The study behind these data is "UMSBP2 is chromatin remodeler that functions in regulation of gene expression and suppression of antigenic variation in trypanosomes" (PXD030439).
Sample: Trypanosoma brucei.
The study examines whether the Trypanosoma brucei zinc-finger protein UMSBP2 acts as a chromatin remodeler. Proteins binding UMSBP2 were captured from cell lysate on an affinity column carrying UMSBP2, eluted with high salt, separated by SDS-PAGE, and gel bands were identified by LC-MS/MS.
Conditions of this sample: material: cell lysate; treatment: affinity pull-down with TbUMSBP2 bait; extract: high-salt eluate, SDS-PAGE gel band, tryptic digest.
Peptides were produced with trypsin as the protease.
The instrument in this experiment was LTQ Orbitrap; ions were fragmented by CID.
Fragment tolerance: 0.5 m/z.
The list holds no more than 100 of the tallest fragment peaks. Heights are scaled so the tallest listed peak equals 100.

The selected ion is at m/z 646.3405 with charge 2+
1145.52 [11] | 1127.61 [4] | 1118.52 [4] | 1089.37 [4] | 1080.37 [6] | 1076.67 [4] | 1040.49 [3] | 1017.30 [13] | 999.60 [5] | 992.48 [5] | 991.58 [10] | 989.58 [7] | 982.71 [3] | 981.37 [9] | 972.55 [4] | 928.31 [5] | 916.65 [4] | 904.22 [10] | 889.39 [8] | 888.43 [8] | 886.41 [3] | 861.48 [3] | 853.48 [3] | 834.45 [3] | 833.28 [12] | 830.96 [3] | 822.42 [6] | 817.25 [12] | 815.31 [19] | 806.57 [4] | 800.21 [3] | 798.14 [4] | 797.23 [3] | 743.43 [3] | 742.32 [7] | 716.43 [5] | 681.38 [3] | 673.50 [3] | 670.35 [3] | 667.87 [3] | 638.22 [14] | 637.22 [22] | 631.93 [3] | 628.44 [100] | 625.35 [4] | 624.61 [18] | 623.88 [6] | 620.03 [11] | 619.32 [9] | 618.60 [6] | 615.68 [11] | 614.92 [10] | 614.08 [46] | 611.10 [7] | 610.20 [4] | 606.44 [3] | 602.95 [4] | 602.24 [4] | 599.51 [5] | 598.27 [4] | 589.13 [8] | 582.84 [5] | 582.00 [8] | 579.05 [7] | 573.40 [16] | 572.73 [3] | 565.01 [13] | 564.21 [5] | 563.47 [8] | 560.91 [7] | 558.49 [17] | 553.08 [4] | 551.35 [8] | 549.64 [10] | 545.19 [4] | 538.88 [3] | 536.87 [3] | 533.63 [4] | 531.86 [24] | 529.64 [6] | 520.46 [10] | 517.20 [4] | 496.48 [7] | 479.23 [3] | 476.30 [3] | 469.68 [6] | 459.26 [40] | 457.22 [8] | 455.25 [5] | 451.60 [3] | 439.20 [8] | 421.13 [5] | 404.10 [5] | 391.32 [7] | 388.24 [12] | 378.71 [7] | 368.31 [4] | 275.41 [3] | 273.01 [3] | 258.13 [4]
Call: AGSSTAC[Carbamidomethyl]VVALQK - almost certain
Mods: carbamidomethylation on C7
Elemental formula: C53H94N16O19S
Monoisotopic mass: 1290.6602 Da
From protein: Protein phosphatase (Tb03.30P12.1240, Q57Z96)
Residues: 157-169
Taxon: Trypanosoma brucei
Peak labels: 388.24 y3 +LQK, 459.26 y4 +A, 558.49 y5 +V, 817.25 y7 +C[Carbamidomethyl]V, 888.43 y8 +A, 404.10 b5, 833.28 b9, 904.22 b10 +A, 1017.30 b11 +L, 1145.52 b12 +Q, 258.13 y2-NH3, 457.22 b6-H2O, 815.31 b9-H2O, 886.41 b10-H2O, 637.22 prec-H2O(2+), 834.45 b9+i